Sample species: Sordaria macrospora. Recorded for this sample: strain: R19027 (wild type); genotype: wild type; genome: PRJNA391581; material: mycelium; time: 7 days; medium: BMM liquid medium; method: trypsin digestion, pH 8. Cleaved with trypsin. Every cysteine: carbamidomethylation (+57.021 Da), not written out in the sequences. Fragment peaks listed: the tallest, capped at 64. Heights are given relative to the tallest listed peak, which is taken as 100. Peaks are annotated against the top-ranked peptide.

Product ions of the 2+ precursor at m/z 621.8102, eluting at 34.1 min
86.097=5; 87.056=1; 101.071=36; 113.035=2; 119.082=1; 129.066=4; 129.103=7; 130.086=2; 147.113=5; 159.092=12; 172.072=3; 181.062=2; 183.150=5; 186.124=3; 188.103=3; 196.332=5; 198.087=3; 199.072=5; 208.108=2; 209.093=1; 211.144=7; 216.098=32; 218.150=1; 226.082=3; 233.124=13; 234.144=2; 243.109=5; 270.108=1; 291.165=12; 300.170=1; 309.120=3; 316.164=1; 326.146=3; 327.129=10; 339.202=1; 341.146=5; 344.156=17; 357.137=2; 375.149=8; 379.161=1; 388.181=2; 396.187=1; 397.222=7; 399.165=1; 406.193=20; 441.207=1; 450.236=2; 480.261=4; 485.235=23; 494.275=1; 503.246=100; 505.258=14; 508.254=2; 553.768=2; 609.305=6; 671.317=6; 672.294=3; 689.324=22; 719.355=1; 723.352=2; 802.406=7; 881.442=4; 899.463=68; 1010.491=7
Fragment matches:
mz,ion
147.113,y(1)
234.144,y(2)
291.165,y(3)
406.193,y(4)
503.246,y(5)
689.324,y(6)
802.406,y(7)
899.463,y(8)
450.236,y(8) 2+
216.098,b(2)
344.156,b(3)
441.207,b(4)
129.103,y(1)-H2O
130.086,y(1)-NH3
388.181,y(4)-H2O
485.235,y(5)-H2O
671.317,y(6)-H2O
672.294,y(6)-NH3
881.442,y(8)-H2O
1010.491,y(9)-NH3
505.258,y(9)-H2O 2+
198.087,b(2)-H2O
199.072,b(2)-NH3
326.146,b(3)-H2O
327.129,b(3)-NH3
723.352,b(6)-NH3
188.103,a(2)
316.164,a(3)
183.150,internal PI-CO
211.144,internal PI
243.109,internal NQ
270.108,internal PN[+0.9840]G
300.170,internal IW
339.202,internal QPI
357.137,internal PN[+0.9840]GS
397.222,internal PIW
399.165,internal WPN[+0.9840]
494.275,internal PIWP
609.305,internal PIWPN[+0.9840]
86.097,immonium L/I
87.056,immonium N
101.071,immonium Q
159.092,immonium W
Ranking:
1) TNQPIWPN[+0.9840]GSK	99%
Molecular formula: C55H83N15O18
Calculated mass: 1241.6041 Da
Matched intensity: 88%
Cleavages seen: 9 of 10
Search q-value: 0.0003
Protein match: Tricalbin (SMACR_02980, A0A8S8ZX74)
Species: Sordaria macrospora
Neutral mass: 1241.606 Da